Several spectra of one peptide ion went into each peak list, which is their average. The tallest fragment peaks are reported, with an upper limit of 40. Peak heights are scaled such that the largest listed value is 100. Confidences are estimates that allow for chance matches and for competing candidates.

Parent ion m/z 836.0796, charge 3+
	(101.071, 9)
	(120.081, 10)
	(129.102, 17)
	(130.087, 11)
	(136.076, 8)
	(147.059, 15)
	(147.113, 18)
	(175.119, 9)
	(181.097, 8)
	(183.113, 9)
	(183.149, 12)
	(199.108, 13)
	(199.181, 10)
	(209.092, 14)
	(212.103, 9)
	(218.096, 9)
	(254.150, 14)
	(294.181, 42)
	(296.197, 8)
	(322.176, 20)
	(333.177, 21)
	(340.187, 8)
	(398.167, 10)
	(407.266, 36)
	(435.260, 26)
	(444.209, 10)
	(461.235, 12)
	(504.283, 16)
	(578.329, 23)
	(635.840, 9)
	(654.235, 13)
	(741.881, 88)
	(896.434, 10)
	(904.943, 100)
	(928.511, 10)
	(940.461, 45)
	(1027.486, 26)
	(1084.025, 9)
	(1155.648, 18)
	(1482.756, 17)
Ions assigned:
101.071 → imm Q
129.102 → y1-H2O
130.087 → y1-NH3
147.113 → y1
199.108 → a2
209.092 → b2-H2O
212.103 → internal PN
322.176 → b3-H2O
333.177 → y3
340.187 → b3
398.167 → internal APND
435.260 → b4-H2O
444.209 → y4-NH3
461.235 → y4
578.329 → y11^2
635.840 → y12^2
654.235 → internal PNDPDD
741.881 → y14^2
896.434 → y17-NH3^2
904.943 → y17^2
928.511 → y9
940.461 → y18^2
1027.486 → y19^2
1084.025 → y20^2
1155.648 → y11
1482.756 → y14
Top hit: EPILC[+71.0371]APNDPDDARPLSAVQGEK [80%]; else EPIIC[+71.0371]APNDPDDARPLSAVQGEK [20%]

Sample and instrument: Sample organism: Escherichia coli. Precursors were fragmented using HCD.